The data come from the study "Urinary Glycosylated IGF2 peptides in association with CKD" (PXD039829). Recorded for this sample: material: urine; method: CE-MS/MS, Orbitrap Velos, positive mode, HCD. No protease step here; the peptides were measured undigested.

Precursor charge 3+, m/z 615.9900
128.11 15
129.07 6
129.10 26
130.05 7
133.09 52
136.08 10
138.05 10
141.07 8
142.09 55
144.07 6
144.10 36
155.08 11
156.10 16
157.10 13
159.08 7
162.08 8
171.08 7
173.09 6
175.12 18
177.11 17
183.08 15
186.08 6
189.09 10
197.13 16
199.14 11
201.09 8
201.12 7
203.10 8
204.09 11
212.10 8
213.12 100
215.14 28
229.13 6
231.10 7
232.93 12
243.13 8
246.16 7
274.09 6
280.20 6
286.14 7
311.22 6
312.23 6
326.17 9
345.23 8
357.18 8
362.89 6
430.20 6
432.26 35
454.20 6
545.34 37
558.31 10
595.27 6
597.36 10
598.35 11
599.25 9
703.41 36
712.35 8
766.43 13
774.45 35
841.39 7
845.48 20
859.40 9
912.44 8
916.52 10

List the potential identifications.
ELTETGVEAAAASAISVAR
Match probability: 99%

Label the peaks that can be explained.
175.12: y1 | 246.16: y2 | 345.23: y3 | 432.26: y4 | 545.34: y5 | 703.41: y7 | 774.45: y8 | 845.48: y9 | 916.52: y10 | 243.13: b2 | 859.40: b8 | 229.13: y2-NH3 | 326.17: b3-H2O | 712.35: b7-H2O | 841.39: b8-H2O | 912.44: b9-H2O | 215.14: a2 | 286.14: int. GVE

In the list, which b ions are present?
b2 and b8.

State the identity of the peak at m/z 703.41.
The m/z 703.41 peak is y7, meaning the last 7 residues (SAISVAR), charge 1+.

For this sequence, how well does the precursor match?
The calculated m/z equals 615.9899; accordingly, the error equals +0.1 ppm.

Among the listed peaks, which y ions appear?
y1, y2, y3, y4, y5, y7, y8, y9 and y10.